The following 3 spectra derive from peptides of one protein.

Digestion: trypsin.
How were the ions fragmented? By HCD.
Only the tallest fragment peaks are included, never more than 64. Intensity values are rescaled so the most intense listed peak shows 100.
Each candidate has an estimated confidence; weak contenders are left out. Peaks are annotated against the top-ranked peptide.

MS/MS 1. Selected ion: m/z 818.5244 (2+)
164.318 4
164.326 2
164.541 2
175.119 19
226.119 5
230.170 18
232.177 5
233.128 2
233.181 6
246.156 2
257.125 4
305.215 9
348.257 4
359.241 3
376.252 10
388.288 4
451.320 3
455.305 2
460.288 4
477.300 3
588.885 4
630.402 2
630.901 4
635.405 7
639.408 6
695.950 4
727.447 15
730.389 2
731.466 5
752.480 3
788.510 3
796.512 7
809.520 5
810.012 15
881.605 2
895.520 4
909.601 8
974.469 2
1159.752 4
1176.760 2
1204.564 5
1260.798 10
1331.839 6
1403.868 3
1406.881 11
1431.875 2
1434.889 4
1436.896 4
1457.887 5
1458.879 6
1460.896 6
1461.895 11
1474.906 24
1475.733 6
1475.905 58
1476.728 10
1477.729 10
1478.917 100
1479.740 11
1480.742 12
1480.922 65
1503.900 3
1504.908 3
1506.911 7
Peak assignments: 175.119 = y1, 246.156 = y2, 305.215 = intact tag, 348.257 = a1, 359.241 = y3, 376.252 = b1, 460.288 = y4, 477.300 = b2, 588.885 = b6^2, 630.901 = y9^2, 639.408 = b7^2, 695.950 = b8^2, 727.447 = y7, 731.466 = b9^2, 809.520 = precursor-H2O^2, 810.012 = precursor-NH3^2, 881.605 = a3, 909.601 = b3, 1159.752 = y8, 1176.760 = b6, 1260.798 = y9
Possible sequences:
1. (tmtpro)-ATK(tmtpro)PAVTLAR (high)

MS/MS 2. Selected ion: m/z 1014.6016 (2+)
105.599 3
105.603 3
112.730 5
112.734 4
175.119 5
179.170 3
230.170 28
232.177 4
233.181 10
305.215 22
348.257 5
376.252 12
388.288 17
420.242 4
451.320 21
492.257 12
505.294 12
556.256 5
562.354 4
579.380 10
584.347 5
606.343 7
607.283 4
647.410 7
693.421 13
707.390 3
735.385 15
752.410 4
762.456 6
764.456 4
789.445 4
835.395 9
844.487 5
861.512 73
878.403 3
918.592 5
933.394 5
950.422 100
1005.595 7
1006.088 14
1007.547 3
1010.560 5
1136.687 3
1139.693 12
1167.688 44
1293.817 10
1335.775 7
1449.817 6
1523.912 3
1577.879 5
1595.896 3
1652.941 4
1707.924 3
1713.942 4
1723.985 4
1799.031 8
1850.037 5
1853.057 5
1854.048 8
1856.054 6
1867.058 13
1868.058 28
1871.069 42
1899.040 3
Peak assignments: 305.215 = intact tag, 348.257 = a1, 376.252 = b1, 451.320 = y1, 505.294 = b2, 562.354 = y2-NH3, 579.380 = y2, 584.347 = b5^2, 606.343 = b3, 647.410 = y6^2, 693.421 = y3, 707.390 = a4, 735.385 = b4, 762.456 = y8^2, 764.456 = y4, 789.445 = b9^2, 844.487 = y5-NH3, 861.512 = y5, 1005.595 = precursor-H2O^2, 1006.088 = precursor-NH3^2, 1139.693 = a5, 1167.688 = b5, 1293.817 = y6, 1335.775 = b7, 1449.817 = b8, 1523.912 = y8, 1577.879 = b9, 1652.941 = y9
Possible sequences:
1. (tmtpro)-AETEK(tmtpro)PANQK(tmtpro) (high)

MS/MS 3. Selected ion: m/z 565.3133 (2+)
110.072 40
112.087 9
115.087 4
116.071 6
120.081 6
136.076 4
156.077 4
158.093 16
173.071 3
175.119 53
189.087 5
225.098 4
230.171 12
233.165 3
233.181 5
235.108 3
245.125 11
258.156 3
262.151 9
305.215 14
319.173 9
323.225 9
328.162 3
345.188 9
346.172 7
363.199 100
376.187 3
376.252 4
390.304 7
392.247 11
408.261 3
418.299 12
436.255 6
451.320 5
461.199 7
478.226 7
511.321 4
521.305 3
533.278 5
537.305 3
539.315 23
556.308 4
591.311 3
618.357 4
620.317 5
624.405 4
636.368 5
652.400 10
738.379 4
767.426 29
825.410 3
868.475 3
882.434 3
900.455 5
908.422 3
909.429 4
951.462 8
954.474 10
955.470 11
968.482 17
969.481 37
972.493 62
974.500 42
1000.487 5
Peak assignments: 112.087 = immonium R-NH3, 120.081 = immonium F, 158.093 = y1-NH3, 175.119 = y1, 189.087 = internal TS, 245.125 = y2-NH3, 262.151 = y2, 305.215 = intact tag, 345.188 = y3-H2O, 346.172 = y3-NH3, 363.199 = y3, 376.187 = internal FID, 392.247 = b1, 461.199 = y4-NH3, 478.226 = y4, 511.321 = a2, 521.305 = b2-H2O, 539.315 = b2, 556.308 = precursor-H2O^2, 591.311 = y5, 624.405 = a3, 652.400 = b3, 738.379 = y6, 767.426 = b4, 868.475 = b5
Possible sequences:
1. (tmtpro)-SFIDTSR (high)

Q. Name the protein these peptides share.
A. Probable RNA-binding protein 19 (RBM19, Q9Y4C8, Homo sapiens).

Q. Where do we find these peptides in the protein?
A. SFIDTSR (65-71), AETEKPANQK (279-288), ATKPAVTLAR (812-821).

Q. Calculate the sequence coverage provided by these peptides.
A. 27 of 960 residues covered (3%).